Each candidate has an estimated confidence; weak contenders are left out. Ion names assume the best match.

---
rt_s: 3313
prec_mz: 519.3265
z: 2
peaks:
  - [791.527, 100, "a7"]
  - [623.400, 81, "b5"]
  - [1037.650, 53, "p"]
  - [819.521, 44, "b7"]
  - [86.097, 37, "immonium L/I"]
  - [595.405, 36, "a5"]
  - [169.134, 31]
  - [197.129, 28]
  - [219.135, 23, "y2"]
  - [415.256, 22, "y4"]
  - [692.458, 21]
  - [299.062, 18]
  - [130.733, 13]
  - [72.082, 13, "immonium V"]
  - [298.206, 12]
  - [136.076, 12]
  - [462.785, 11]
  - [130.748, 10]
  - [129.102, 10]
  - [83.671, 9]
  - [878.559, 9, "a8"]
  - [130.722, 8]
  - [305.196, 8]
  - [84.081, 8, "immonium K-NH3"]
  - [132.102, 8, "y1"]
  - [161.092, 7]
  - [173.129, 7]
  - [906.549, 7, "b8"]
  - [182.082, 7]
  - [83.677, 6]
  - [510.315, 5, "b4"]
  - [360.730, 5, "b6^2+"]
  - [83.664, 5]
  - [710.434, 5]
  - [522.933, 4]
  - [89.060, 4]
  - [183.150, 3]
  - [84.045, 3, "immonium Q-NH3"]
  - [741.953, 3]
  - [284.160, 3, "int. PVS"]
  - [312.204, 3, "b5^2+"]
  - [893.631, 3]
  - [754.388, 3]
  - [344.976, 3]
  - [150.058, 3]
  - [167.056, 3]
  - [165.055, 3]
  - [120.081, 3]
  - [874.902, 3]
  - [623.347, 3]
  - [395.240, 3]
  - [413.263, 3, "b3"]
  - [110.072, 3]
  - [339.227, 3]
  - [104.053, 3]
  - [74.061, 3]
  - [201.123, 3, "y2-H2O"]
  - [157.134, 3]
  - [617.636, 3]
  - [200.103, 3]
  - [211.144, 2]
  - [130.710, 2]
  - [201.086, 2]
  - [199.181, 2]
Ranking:
1) RQKPIPVSL [0.99]
Modifications: none
Molecular formula: C47H84N14O12
Calculated monoisotopic mass: 1036.6393 Da
Precursor mass error: -0.8 ppm
Bond coverage: 6 of 8
Protein: Centrosomal protein of 112 kDa (CEP112, Q8N8E3)
Protein's organism: Homo sapiens
Observed mass: 1036.638 Da
Residues the ladder does not order: R1-K3

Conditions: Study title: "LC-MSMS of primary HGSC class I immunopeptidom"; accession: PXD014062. The sample derives from Homo sapiens. Conditions of this sample: material: ovarian tumor tissue; clinical group: high-grade serous ovarian carcinoma; extract: MHC class I immunoprecipitated peptides (W6/32). Measurement was carried out with no protease digestion. The instrument used was Q Exactive HF.